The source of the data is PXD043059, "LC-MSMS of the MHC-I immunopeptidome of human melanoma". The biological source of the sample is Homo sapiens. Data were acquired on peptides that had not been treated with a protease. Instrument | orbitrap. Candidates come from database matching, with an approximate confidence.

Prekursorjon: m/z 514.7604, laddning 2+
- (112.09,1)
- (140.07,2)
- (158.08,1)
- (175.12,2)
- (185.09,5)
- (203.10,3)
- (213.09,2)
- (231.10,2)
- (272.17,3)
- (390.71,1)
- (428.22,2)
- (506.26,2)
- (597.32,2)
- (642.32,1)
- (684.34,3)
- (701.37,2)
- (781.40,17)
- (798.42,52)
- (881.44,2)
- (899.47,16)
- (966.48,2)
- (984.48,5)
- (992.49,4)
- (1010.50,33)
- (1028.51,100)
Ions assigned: 1028.51 p | 798.42 y7 | 781.40 y7-NH3 | 899.47 y8 | 203.10 a2 | 684.34 y6-NH3 | 272.17 y2 | 213.09 b2-H2O | 701.37 y6 | 597.32 y5-NH3 | 175.12 y1 | 231.10 b2 | 390.71 y7-H2O²⁺ | 112.09 immonium R-NH3
Rank 1: ETPSGERPR 99%
Mass error: +1.5 ppm; Matched intensity: 78%; Bonds covered: 5 of 8; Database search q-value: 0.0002; From protein: General transcription factor 3C polypeptide 2 (GTF3C2, Q8WUA4); Organism: Homo sapiens; Observed mass: 1027.506 Da